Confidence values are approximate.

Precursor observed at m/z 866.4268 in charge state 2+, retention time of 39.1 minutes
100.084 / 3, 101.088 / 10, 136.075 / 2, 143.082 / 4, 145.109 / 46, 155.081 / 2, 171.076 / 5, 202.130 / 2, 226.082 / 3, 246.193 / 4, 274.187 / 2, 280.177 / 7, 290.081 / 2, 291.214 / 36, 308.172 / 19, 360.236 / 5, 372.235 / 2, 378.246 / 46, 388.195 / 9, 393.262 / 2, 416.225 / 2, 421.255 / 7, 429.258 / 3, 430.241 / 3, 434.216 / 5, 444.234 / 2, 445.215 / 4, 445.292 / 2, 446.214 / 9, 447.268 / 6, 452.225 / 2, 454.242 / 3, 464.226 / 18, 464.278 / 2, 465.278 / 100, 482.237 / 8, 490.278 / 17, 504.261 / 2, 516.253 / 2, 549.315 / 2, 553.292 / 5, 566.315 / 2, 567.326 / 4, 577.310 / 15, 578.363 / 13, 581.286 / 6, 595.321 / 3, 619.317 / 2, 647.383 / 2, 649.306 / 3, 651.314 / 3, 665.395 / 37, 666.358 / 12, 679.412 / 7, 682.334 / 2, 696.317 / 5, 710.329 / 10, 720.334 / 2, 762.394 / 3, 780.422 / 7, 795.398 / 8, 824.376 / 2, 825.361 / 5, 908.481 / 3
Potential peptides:
  [iTRAQ4plex]-YIC[Carbamidomethyl]ENQDSISSK[iTRAQ4plex] 99%
Mods: an iTRAQ 4-plex tag on the N-terminus, carbamidomethylation on C3 and an iTRAQ 4-plex tag on K12
Formula: C67[13C]6H118N18[15N]2O26S
Calculated mass: 1730.8389 Da
Precursor error: +0.1 ppm
From protein: Albumin (ALB, P02768)
Protein positions: 287-298
Taxon: Homo sapiens
Order not shown by the fragments: none
Peak labels: {"465.28": "y3", "378.25": "y2", "145.11": "whole tag", "665.40": "y5", "291.21": "y1", "308.17": "b1", "578.36": "y4", "710.33": "b4", "421.26": "b2", "280.18": "a1", "780.42": "y6", "447.27": "y3-H2O", "581.29": "b3", "553.29": "a3", "360.24": "y2-H2O", "908.48": "y7", "647.38": "y5-H2O", "393.26": "a2", "136.08": "imm Y", "290.08": "internal C[Carbamidomethyl]E", "274.19": "y1-NH3", "824.38": "b5", "682.33": "a4"}

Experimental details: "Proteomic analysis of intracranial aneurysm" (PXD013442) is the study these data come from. Sampled organism(s): Homo sapiens. Sample conditions: material: brain vessel tissue; groups in itraq mix: control and three intracranial aneurysm subgroups (pooled). Protein digestion was performed with trypsin. The instrument was LTQ Orbitrap, and the fragmentation method was HCD.